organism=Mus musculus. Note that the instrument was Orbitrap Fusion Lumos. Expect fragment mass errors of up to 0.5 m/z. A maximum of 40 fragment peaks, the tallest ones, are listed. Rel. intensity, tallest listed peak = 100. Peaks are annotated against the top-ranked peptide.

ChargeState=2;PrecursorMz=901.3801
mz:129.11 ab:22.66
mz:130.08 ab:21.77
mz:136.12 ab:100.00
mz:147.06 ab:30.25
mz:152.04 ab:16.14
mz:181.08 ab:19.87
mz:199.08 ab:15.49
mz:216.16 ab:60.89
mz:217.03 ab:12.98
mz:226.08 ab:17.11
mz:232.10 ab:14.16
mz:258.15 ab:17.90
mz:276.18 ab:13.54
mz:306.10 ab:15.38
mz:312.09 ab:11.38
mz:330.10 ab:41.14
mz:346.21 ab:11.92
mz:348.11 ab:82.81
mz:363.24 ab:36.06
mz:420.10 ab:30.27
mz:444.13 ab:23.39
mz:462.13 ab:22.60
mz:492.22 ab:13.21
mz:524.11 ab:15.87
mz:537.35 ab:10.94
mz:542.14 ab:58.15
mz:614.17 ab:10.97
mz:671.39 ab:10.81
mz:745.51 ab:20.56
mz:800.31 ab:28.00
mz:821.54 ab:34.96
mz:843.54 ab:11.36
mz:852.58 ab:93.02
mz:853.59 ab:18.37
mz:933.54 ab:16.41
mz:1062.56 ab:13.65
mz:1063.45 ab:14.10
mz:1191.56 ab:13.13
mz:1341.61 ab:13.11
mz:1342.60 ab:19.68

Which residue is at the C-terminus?
K, that is, lysine.

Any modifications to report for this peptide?
Yes, the following: phosphorylation on S4.

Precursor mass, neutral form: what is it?
1800.746 Da, i.e. (m/z − 1.00728) × 2.

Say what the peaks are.
y1-18 129.11
y1 147.06
b2-17 199.08
b2 216.16
y2-18 258.15
y2 276.18
y3-17 346.21
y3 363.24
y4 492.22
b9(2+) 542.14
b12-98(2+) 671.39
p-98(2+) 852.58
y8 933.54
y9 1062.56
y10 1191.56
b12-98 1341.61

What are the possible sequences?
SQVS[Phospho]EEEGREVESEK
P(correct): 98%

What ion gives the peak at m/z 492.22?
That's y4 at m/z 492.22, in other words the last 4 residues (ESEK), charge 1+.